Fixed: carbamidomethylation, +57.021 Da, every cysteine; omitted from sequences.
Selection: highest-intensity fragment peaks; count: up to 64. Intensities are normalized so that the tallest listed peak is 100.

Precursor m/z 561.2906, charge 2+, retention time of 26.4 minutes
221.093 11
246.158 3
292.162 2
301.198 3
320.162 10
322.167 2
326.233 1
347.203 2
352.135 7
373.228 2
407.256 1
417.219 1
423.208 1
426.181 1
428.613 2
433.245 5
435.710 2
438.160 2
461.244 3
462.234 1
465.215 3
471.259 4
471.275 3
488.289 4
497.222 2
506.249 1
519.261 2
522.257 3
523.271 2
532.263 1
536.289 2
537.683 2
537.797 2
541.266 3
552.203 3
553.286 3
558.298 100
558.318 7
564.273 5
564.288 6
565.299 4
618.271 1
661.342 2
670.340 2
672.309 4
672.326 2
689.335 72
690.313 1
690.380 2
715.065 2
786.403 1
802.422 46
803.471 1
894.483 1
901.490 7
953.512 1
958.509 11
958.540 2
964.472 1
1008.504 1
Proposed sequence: YGVLMPNTAR, very strong
Modified residues: none | Intensity explained: 74% | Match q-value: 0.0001 | Neutral mass: 1120.567 Da
Peak assignments:
b2	221.093
y2	246.158
a3	292.162
b3	320.162
y3	347.203
b4	433.245
y4	461.244
a5	536.289
y5-NH3	541.266
y5	558.298
b5	564.288
b6	661.342
y6-NH3	672.309
y6	689.335
y7	802.422
y8	901.490
y9	958.509

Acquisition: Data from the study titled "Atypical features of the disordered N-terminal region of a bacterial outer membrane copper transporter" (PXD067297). The biological material was derived from Caulobacter vibrioides NA1000. Periplasmic/OM extraction with Zwittergent, FASP digestion with trypsin or trypsin/Glu-C, nanoElute C18 column, timsTOF Pro PASEF, Mascot search. Experimental condition: strain: NA1000; medium: PYE. The digestion used trypsin. The experiment used timsTOF Pro as its mass spectrometer.